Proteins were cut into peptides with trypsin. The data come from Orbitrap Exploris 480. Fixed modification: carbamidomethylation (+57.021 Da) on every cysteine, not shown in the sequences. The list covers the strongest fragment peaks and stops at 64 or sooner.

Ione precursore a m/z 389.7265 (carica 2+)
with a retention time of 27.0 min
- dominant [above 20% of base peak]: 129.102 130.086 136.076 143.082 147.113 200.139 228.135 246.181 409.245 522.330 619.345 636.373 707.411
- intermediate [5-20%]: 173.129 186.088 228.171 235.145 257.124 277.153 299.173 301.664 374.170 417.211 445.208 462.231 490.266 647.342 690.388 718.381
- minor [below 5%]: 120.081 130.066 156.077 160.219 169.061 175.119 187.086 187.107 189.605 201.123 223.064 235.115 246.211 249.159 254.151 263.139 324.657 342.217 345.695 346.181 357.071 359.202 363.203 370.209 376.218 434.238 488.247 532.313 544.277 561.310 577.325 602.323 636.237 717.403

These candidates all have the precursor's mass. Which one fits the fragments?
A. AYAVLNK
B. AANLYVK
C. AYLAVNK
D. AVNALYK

Best fit: B
Matches (b and y ions) = 2 for A, 9 for B, 2 for C and 2 for D.

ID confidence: 99%
Assigned peaks: y(1) (147.113), y(2) (246.181), y(3) (409.245), y(4) (522.330), y(5) (636.373), y(6) (707.411), b(2) (143.082), b(3) (257.124), b(4) (370.209), y(1)-H2O (129.102), y(1)-NH3 (130.086), y(2)-H2O (228.171), y(5)-NH3 (619.345), y(6)-NH3 (690.388), y(6)-NH3++ (345.695), a(4) (342.217), int(AN) (186.088), int(NL-CO) (200.139), int(NL) (228.135), int(YV-CO) (235.145), int(LY-CO) (249.159), int(YV) (263.139), int(LY) (277.153), int(ANL) (299.173), int(NLYV) (490.266), Imm-Y (136.076)